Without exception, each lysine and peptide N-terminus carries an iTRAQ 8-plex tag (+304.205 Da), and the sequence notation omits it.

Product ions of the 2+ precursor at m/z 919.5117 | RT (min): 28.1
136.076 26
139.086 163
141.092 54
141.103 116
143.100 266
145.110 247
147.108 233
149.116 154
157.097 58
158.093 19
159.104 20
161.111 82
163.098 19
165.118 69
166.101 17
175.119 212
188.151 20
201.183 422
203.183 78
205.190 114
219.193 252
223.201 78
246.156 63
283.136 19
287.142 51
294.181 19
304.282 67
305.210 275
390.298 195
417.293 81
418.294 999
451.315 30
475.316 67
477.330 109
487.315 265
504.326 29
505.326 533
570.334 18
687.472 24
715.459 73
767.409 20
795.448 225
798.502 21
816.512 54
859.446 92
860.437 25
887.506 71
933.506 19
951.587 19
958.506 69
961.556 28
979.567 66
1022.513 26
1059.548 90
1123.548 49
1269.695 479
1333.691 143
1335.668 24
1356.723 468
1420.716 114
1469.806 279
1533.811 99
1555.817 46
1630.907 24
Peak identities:
136.076	imm(Y)
158.093	y1-NH3
175.119	y1
246.156	y2
283.136	internal PQG
305.210	whole tag
390.298	a1
418.294	b1
477.330	a2
487.315	b2-H2O
505.326	b2
570.334	y6-CH4SO
687.472	a4
715.459	b4
795.448	y8-CH4SO
798.502	b5-H2O
816.512	b5
859.446	y8
887.506	prec-CH4SO(2+)
958.506	y9-CH4SO
961.556	b6-H2O
979.567	b6
1022.513	y9
1059.548	y10-CH4SO
1123.548	y10
1269.695	y12-CH4SO
1333.691	y12
1356.723	y13-CH4SO
1420.716	y13
Best match: LSPITYPQGLAM[+15.9949]AR 99%
PTMs: oxidation on M12; Formula: C75[13C]7H136N21[15N]O23S; Calculated monoisotopic mass: 1837.0075 Da; Precursor mass error: +0.8 ppm; Explained intensity: 59%; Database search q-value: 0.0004; Stretches of unproven order: P3-I4, P7-M12

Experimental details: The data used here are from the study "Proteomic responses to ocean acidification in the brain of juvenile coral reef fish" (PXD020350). The sample derives from Acanthochromis polyacanthus. Conditions of this sample: material: whole brain; time: juvenile, 5 weeks old; extract: protein, tryptic peptides, SCX fractionated; mixed channels: control and elevated CO2 (short-term, long-term, inter-generational) for sensitive and tolerant parental phenotypes. The peptides come from proteins digested with trypsin. Measurements were performed with Q Exactive HF as the instrument.